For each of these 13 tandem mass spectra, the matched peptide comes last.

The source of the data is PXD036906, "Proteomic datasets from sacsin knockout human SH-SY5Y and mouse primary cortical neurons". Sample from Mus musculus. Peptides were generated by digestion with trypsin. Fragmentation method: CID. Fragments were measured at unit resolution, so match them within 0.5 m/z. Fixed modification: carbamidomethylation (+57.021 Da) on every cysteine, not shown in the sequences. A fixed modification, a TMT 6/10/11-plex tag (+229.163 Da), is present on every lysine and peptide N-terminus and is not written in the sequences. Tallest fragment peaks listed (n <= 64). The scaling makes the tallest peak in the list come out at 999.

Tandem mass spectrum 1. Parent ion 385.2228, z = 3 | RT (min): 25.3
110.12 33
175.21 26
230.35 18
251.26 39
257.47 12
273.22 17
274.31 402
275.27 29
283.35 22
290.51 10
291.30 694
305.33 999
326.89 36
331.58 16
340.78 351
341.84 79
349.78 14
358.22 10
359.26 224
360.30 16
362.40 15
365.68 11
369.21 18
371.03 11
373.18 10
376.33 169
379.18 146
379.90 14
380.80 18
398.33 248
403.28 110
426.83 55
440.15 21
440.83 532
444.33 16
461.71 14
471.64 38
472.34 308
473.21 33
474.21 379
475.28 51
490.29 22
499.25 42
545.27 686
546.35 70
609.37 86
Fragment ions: 175.21 y1 +R | 274.31 y2 +V | 403.28 y3 +E | 474.21 y4 +A | 545.27 y5 +A | 398.33 y7 2+ +LH | 359.26 b1 +E | 472.34 b2 +L | 609.37 b3 +H | 305.33 b3 2+ | 340.78 b4 2+ +A | 376.33 b5 2+ +A | 440.83 b6 2+ +E | 490.29 b7 2+ +V | 379.18 p-H2O 3+ | 110.12 immonium H | 360.30 b1 13C | 473.21 b2 13C | 475.28 y4 13C | 546.35 y5 13C
Interpretation: ELHAAEVR
Confidence in the match: 99%
Modifications: only the fixed ones
Formula: C47[13C]4H85N14[15N]O15
Theoretical neutral mass: 1152.6454 Da
Share of listed intensity explained: 79%
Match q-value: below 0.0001

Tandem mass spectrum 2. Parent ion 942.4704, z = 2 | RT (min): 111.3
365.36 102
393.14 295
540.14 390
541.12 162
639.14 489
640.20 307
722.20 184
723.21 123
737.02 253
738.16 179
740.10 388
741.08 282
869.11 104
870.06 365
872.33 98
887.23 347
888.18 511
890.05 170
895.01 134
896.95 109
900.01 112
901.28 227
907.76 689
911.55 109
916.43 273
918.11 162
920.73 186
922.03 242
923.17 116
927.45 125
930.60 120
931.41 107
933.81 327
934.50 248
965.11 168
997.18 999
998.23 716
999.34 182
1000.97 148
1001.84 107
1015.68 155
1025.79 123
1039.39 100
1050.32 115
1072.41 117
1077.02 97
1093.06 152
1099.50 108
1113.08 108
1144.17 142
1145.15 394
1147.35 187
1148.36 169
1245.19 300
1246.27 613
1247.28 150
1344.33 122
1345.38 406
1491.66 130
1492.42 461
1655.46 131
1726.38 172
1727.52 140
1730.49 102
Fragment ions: 737.02 y6 | 900.01 y7 +Y | 997.18 y8 +P | 1144.17 y9 +F | 1245.19 y10 +T | 1344.33 y11 +V | 1491.66 y12 +F | 393.14 b1 +Y | 540.14 b2 +F | 639.14 b3 +V | 740.10 b4 +T | 887.23 b5 +F | 1147.35 b7 +PY | 722.20 b4-H2O | 869.11 b5-H2O | 541.12 b2 13C | 998.23 y8 13C | 1148.36 b7 13C
Interpretation: YFVTFPYPYMNGR
Confidence in the match: 99%
Modifications: only the fixed ones
Formula: C89[13C]4H127N18[15N]O21S
Theoretical neutral mass: 1882.9279 Da
Share of listed intensity explained: 36%
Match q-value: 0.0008

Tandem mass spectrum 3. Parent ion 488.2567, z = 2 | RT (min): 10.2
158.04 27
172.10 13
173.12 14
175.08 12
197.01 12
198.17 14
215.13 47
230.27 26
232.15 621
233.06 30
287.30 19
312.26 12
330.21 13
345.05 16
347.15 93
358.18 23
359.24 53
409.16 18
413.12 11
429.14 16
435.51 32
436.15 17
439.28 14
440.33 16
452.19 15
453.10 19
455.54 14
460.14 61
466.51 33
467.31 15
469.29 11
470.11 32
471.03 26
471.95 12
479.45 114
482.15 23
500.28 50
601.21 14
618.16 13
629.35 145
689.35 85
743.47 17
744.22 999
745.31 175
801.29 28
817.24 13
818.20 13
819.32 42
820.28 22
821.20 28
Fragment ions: 232.15 y2 +GR | 347.15 y3 +D | 689.35 y7 | 358.18 b2 +GA | 500.28 b4 +AA | 629.35 b5 +E | 744.22 b6 +D | 801.29 b7 +G | 158.04 y1-NH3 | 215.13 y2-NH3 | 482.15 b4-H2O | 479.45 p-H2O 2+ | 745.31 b6 13C
Interpretation: GAAAEDGR
Confidence in the match: 99%
Modifications: only the fixed ones
Formula: C36[13C]4H67N12[15N]O15
Theoretical neutral mass: 974.4984 Da
Share of listed intensity explained: 76%
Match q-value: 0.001

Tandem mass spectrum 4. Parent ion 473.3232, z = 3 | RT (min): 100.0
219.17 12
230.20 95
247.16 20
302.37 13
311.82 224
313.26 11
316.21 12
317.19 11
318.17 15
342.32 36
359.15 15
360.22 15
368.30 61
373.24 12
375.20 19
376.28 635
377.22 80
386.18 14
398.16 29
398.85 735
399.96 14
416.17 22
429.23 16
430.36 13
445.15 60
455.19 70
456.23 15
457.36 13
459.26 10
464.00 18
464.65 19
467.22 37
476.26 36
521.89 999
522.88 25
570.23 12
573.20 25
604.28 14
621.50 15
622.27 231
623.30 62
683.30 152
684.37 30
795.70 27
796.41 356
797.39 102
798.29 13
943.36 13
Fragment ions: 376.28 y1 +K | 622.27 y3 +FV | 311.82 y3 2+ | 368.30 y4 2+ +L | 683.30 b5 | 342.32 b5 2+ | 796.41 b6 +L | 398.85 b6 2+ | 521.89 b8 2+ +FV | 467.22 p-H2O 3+ | 377.22 y1 13C | 623.30 y3 13C | 684.37 b5 13C | 797.39 b6 13C
Interpretation: VLGALLFVK
Confidence in the match: 99%
Modifications: only the fixed ones
Formula: C64[13C]8H122N12[15N]2O14
Theoretical neutral mass: 1416.9474 Da
Share of listed intensity explained: 83%
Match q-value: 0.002

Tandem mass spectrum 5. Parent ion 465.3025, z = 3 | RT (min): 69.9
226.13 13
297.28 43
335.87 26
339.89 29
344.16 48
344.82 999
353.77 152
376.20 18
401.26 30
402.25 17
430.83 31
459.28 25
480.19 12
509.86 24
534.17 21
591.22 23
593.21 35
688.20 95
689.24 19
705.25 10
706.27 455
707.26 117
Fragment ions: 534.17 y3 +ASK | 591.22 y4 +G | 688.20 y5 +P | 344.82 y5 2+ | 401.26 y6 2+ +L | 480.19 b2 +LH | 593.21 b3 +L | 297.28 b3 2+ | 706.27 b4 +L | 353.77 b4 2+ | 430.83 b6 2+ +PG | 509.86 b8 2+ +AS | 459.28 p-H2O 3+ | 689.24 y5 13C | 707.26 b4 13C
Interpretation: LHLLPGASK
Confidence in the match: 99%
Modifications: only the fixed ones
Formula: C59[13C]8H114N14[15N]2O15
Theoretical neutral mass: 1392.8859 Da
Share of listed intensity explained: 93%
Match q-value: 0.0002

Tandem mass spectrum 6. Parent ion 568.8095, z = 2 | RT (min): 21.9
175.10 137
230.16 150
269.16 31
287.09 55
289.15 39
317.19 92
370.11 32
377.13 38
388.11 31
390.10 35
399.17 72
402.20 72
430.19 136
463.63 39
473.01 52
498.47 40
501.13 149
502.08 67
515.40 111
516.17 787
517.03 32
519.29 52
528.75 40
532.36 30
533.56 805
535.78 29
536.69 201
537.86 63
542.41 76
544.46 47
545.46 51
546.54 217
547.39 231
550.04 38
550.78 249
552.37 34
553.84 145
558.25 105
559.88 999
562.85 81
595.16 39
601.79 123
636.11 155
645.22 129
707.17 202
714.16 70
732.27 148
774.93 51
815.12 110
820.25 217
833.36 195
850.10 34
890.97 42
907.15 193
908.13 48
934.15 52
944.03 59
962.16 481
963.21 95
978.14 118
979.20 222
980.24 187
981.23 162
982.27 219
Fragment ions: 175.10 y1 +R | 636.11 y6 | 707.17 y7 +A | 820.25 y8 +L | 317.19 b1 +S | 430.19 b2 +L | 501.13 b3 +A | 558.25 b4 +G | 645.22 b5 +S | 732.27 b6 +S | 833.36 b7 +T | 962.16 b8 +E | 287.09 y2-NH3 | 388.11 y3-NH3 | 714.16 b6-H2O | 289.15 a1 | 402.20 a2 | 559.88 p-H2O 2+ | 502.08 b3 13C | 963.21 b8 13C
Interpretation: SLAGSSTER
Confidence in the match: 99%
Modifications: only the fixed ones
Formula: C43[13C]4H82N13[15N]O18
Theoretical neutral mass: 1135.6036 Da
Share of listed intensity explained: 40%
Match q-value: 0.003

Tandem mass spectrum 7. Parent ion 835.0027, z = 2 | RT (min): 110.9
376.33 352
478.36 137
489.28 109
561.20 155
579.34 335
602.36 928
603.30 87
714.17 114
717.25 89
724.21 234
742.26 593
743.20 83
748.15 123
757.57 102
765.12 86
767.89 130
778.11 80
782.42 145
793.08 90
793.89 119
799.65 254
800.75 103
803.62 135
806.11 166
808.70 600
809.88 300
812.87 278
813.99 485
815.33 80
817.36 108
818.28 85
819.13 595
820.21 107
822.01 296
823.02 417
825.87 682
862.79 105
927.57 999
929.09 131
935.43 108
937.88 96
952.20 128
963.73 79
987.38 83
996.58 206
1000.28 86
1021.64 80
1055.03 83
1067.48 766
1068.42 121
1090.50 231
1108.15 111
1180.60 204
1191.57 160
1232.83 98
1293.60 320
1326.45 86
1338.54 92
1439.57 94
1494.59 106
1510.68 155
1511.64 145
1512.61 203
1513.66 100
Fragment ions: 376.33 y1 +K | 489.28 y2 +I | 602.36 y3 +L | 717.25 y4 +D | 927.57 y6 +PL | 1090.50 y7 +Y | 1191.57 y8 +T | 1338.54 y9 +F | 478.36 b2 +TF | 579.34 b3 +T | 742.26 b4 +Y | 1067.48 b7 +PLD | 1180.60 b8 +L | 1293.60 b9 +I | 561.20 b3-H2O | 724.21 b4-H2O | 825.87 p-H2O 2+ | 603.30 y3 13C | 743.20 b4 13C | 1068.42 b7 13C
Interpretation: TFTYPLDLIK
Confidence in the match: 99%
Modifications: only the fixed ones
Formula: C75[13C]8H131N13[15N]2O20
Theoretical neutral mass: 1667.9904 Da
Share of listed intensity explained: 48%
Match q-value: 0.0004

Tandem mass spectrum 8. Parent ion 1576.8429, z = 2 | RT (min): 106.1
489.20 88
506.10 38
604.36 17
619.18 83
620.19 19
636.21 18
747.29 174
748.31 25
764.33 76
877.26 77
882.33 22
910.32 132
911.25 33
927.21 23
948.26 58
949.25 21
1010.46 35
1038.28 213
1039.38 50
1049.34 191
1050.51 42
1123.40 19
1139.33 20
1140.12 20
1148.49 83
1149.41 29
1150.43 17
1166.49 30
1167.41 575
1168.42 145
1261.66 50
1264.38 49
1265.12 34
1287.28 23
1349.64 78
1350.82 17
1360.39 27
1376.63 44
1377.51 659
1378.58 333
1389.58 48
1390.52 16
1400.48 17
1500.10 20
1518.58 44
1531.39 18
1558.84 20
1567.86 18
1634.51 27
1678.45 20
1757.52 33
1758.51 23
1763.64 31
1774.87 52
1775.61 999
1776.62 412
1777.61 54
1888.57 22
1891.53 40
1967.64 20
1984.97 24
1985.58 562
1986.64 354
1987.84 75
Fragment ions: 489.20 y2 +IK | 764.33 y4 +CD | 877.26 y5 +L | 948.26 y6 +A | 1049.34 y7 +T | 1148.49 y8 +V | 1261.66 y9 +L | 1389.58 y10 +Q | 1518.58 y11 +E | 1775.61 y13 +PC | 1985.58 y15 +PI | 506.10 b2 +YL | 619.18 b3 +L | 747.29 b4 +Q | 910.32 b5 +Y | 1038.28 b6 +Q | 1167.41 b7 +E | 1264.38 b8 +P | 1377.51 b9 +I | 1634.51 b11 +PC | 1763.64 b12 +E | 1360.39 b9-NH3 | 882.33 a5 | 1010.46 a6 | 1349.64 a9 | 620.19 b3 13C | 748.31 b4 13C | 911.25 b5 13C | 949.25 y6 13C | 1039.38 b6 13C | 1050.51 y7 13C | 1168.42 b7 13C | 1378.58 b9 13C | 1390.52 y10 13C | 1776.62 y13 13C | 1986.64 y15 13C
Interpretation: YLLQYQEPIPCEQLVTALCDIK
Confidence in the match: 99%
Modifications: only the fixed ones
Formula: C137[13C]8H232N30[15N]2O41S2
Theoretical neutral mass: 3151.6703 Da
Share of listed intensity explained: 88%
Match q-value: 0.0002

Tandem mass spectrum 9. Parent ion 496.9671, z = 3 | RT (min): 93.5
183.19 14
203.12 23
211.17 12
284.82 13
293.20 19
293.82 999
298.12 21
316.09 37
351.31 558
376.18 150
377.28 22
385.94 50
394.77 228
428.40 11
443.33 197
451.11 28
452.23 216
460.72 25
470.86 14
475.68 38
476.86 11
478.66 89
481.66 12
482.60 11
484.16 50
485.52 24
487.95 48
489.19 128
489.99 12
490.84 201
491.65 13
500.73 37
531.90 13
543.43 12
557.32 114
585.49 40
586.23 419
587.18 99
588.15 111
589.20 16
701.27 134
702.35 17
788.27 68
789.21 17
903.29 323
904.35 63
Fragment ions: 376.18 y1 +K | 489.19 y2 +L | 586.23 y3 +P | 293.82 y3 2+ | 451.11 y6 2+ +LSD | 588.15 b3 +CVV | 903.29 b6 +LSD | 452.23 b6 2+ | 557.32 b8 2+ +PL | 443.33 b6-H2O 2+ | 351.31 y4 2+ or b4 2+ | 394.77 y5 2+ or b5 2+ | 701.27 y4 or b4 | 490.84 p-H2O 3+ | 377.28 y1 13C | 489.99 y2 13C | 587.18 y3 13C | 589.20 b3 13C | 904.35 b6 13C
Interpretation: CVVLSDPLK
Confidence in the match: 99%
Modifications: only the fixed ones
Formula: C61[13C]8H119N13[15N]2O18S
Theoretical neutral mass: 1487.8787 Da
Share of listed intensity explained: 84%
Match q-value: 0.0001

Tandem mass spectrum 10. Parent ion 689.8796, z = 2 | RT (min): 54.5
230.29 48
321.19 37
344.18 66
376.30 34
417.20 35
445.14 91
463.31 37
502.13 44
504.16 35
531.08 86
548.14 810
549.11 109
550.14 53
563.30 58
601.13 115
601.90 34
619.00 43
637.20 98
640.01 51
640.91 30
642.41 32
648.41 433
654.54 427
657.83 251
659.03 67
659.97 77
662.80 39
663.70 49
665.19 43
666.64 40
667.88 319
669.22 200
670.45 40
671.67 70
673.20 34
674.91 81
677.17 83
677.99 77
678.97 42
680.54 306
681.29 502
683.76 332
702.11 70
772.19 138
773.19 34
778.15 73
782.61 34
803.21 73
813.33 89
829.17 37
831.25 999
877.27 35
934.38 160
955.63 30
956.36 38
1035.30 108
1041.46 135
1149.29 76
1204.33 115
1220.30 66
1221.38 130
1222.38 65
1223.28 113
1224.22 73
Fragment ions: 548.14 y4 | 677.17 y5 +E | 778.15 y6 +T | 877.27 y7 +V | 934.38 y8 +G | 1035.30 y9 +T | 344.18 b1 +N | 445.14 b2 +T | 502.13 b3 +G | 601.13 b4 +V | 702.11 b5 +T | 831.25 b6 +E | 1041.46 b8 +PL | 1204.33 b9 +Y | 531.08 y4-NH3 | 813.33 b6-H2O | 417.20 a2 | 680.54 p-H2O 2+ | 549.11 y4 13C
Interpretation: NTGVTEPLYR
Confidence in the match: 99%
Modifications: only the fixed ones
Formula: C58[13C]4H100N15[15N]O19
Theoretical neutral mass: 1377.7455 Da
Share of listed intensity explained: 43%
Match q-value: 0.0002

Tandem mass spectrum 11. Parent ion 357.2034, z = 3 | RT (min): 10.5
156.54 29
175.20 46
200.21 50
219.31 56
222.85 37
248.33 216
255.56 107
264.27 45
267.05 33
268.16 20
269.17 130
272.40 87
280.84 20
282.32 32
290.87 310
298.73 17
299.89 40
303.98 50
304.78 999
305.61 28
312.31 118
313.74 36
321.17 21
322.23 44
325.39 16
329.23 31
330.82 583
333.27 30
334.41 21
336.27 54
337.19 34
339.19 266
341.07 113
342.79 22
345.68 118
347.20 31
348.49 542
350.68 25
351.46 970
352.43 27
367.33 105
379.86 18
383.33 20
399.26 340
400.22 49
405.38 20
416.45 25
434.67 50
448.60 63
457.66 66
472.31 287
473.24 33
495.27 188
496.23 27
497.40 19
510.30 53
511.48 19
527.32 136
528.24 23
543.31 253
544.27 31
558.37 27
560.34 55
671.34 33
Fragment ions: 175.20 y1 +R | 312.31 y2 +H | 399.26 y3 +S | 527.32 y4 +Q | 264.27 y4 2+ | 472.31 b2 +EI | 543.31 b3 +A | 272.40 b3 2+ | 671.34 b4 +Q | 336.27 b4 2+ | 290.87 y5-H2O 2+ | 351.46 p-H2O 3+ | 400.22 y3 13C | 473.24 b2 13C | 528.24 y4 13C | 544.27 b3 13C
Interpretation: EIAQSHR
Confidence in the match: 99%
Modifications: only the fixed ones
Formula: C42[13C]4H77N14[15N]O14
Theoretical neutral mass: 1068.5879 Da
Share of listed intensity explained: 38%
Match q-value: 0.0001

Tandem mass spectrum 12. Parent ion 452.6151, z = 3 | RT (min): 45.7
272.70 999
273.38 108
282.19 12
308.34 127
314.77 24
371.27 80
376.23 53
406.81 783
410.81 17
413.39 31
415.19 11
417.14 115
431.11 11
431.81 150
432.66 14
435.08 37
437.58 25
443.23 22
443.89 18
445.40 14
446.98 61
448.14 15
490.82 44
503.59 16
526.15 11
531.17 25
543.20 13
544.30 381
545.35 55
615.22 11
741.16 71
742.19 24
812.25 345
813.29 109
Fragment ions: 376.23 y1 +K | 446.98 y2 +A | 544.30 y3 +P | 272.70 y3 2+ | 615.22 y4 +A | 308.34 y4 2+ | 413.39 y6 2+ +PL | 431.81 b2 +DS | 531.17 b3 +V | 314.77 b4 2+ +P | 741.16 b5 +L | 371.27 b5 2+ | 812.25 b6 +A | 406.81 b6 2+ | 490.82 b8 2+ +PA | 432.66 b2 13C | 448.14 y2 13C | 545.35 y3 13C | 742.19 b5 13C | 813.29 b6 13C
Interpretation: DSVPLAPAK
Confidence in the match: 99%
Modifications: only the fixed ones
Formula: C56[13C]8H108N12[15N]2O17
Theoretical neutral mass: 1354.8226 Da
Share of listed intensity explained: 89%
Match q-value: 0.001

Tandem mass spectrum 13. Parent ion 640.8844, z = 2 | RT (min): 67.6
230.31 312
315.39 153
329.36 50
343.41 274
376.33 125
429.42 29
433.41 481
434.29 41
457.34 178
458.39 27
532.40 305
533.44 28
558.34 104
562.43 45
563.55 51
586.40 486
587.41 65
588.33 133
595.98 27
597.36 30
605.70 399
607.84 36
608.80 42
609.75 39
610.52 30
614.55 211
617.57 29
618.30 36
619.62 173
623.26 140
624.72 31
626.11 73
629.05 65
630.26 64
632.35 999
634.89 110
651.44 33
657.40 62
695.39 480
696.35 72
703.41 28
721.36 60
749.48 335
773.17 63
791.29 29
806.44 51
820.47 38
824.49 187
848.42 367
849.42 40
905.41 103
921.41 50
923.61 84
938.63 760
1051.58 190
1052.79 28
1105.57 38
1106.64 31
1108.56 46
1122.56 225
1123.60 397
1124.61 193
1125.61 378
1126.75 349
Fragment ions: 376.33 y1 +K | 433.41 y2 +G | 532.40 y3 +V | 695.39 y4 +Y | 824.49 y5 +E | 938.63 y6 +N | 343.41 b1 +I | 457.34 b2 +N | 586.40 b3 +E | 749.48 b4 +Y | 848.42 b5 +V | 905.41 b6 +G | 806.44 y5-H2O | 315.39 a1 | 429.42 a2 | 558.34 a3 | 820.47 a5 | 632.35 p-H2O 2+ | 434.29 y2 13C | 458.39 b2 13C | 533.44 y3 13C | 587.41 b3 13C | 696.35 y4 13C | 849.42 b5 13C
Interpretation: INEYVGK
Confidence in the match: 99%
Modifications: only the fixed ones
Formula: C53[13C]8H99N11[15N]2O16
Theoretical neutral mass: 1279.7542 Da
Share of listed intensity explained: 57%
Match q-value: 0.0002